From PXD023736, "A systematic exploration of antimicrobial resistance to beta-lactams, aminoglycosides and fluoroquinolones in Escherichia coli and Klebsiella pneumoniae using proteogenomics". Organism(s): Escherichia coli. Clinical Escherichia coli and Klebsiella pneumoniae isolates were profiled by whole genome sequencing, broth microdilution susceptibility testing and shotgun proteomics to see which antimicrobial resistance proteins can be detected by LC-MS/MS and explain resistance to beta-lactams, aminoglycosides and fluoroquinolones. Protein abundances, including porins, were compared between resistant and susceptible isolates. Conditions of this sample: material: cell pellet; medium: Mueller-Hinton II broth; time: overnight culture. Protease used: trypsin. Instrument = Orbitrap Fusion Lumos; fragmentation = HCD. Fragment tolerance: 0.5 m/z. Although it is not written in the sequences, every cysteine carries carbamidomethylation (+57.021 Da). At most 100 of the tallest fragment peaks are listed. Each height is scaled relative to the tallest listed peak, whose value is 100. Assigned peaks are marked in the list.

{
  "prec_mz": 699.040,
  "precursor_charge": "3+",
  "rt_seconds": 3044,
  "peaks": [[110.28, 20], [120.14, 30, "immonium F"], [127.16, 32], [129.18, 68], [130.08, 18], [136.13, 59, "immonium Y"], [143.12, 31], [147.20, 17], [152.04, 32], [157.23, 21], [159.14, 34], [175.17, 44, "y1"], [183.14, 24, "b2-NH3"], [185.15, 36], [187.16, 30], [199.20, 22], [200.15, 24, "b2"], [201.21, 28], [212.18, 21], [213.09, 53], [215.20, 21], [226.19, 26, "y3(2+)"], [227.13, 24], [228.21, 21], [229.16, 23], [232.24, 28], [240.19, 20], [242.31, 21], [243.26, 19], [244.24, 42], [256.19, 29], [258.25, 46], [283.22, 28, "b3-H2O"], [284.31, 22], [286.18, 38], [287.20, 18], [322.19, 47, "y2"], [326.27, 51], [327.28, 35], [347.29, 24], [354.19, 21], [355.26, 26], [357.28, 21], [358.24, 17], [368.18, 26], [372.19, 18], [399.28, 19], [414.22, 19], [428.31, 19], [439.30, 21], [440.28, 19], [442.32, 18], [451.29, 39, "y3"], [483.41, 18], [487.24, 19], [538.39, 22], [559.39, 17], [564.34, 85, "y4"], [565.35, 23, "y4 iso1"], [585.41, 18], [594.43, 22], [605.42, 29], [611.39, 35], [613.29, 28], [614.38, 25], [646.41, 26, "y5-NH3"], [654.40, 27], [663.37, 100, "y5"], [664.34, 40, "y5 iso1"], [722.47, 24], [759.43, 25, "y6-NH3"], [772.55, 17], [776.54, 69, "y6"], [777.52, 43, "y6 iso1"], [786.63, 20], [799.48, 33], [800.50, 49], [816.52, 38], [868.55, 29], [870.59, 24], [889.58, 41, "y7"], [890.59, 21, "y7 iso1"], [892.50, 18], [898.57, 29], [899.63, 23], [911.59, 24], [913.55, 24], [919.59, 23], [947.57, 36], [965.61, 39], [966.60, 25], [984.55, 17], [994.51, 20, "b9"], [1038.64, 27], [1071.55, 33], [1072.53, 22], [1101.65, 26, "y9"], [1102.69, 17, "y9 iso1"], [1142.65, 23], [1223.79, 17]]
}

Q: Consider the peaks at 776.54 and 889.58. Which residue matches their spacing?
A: It works out to 113.04, which fits leucine or isoleucine (L/I) (residue mass 113.08).

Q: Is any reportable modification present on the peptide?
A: No, none to report.

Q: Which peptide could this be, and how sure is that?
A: AKTVYSTENPDLLVLEFR
Confidence: confident, 99%
Not ruled out: none

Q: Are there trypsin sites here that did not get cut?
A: Missed cleavage count: 1; located after K2.

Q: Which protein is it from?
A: Phosphoribosylaminoimidazole-succinocarboxamide synthase (purC, P0A7D9), residues 12 to 29.

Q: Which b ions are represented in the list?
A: b2 and b9.